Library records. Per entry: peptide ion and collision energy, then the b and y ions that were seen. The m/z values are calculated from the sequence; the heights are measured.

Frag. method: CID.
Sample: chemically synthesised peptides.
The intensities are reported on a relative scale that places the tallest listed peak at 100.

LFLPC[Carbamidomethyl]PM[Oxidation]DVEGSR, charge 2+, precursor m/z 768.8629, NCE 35
261.160|5 [b2+]
262.151|1 [y2+]
319.172|1 [y3+]
374.244|4 [b3+]
405.177|1 [y7++]
448.215|1 [y4+]
453.703|1 [y8++]
471.297|1 [b4+]
533.718|1 [y9++]
547.283|3 [y5+]
582.245|100 [y10++]
631.327|2 [b5+]
638.787|32 [y11++]
662.310|1 [y6+]
712.321|1 [y12++]
728.380|1 [b6+]
809.346|1 [y7+]
875.415|1 [b7+]
906.399|13 [y8+]
990.442|1 [b8+]
1066.429|1 [y9+]
1089.511|1 [b9+]
1163.482|25 [y10+]
1218.553|1 [b10+]
1275.575|1 [b11+]
1276.566|1 [y11+]
1362.607|1 [b12+]
1423.634|1 [y12+]

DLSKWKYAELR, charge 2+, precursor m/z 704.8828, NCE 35
229.118|2 [b2+]
288.203|41 [y2+]
316.150|3 [b3+]
326.177|1 [y5++]
390.224|1 [y6++]
417.246|4 [y3+]
444.245|5 [b4+]
461.245|1 [b7++]
483.264|6 [y7++]
488.283|13 [y4+]
547.311|13 [y8++]
561.285|1 [b9++]
590.827|43 [y9++]
617.827|1 [b10++]
630.325|19 [b5+]
647.369|50 [y10++]
651.346|55 [y5+]
758.420|5 [b6+]
779.441|67 [y6+]
921.483|4 [b7+]
965.520|100 [y7+]
992.520|3 [b8+]
1093.615|6 [y8+]
1121.563|30 [b9+]
1180.647|5 [y9+]
1234.647|5 [b10+]
1293.731|1 [y10+]

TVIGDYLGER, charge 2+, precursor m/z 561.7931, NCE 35
175.119|1 [y1+]
201.123|26 [b2+]
304.162|2 [y2+]
314.207|10 [b3+]
319.169|1 [y5++]
361.183|14 [y3+]
371.229|2 [b4+]
376.682|1 [y6++]
405.193|1 [y7++]
461.735|79 [y8++]
474.267|7 [y4+]
486.256|4 [b5+]
511.269|1 [y9++]
637.330|8 [y5+]
649.319|3 [b6+]
752.357|9 [y6+]
762.403|5 [b7+]
809.379|53 [y7+]
819.425|1 [b8+]
922.463|100 [y8+]
948.467|2 [b9+]
1021.531|1 [y9+]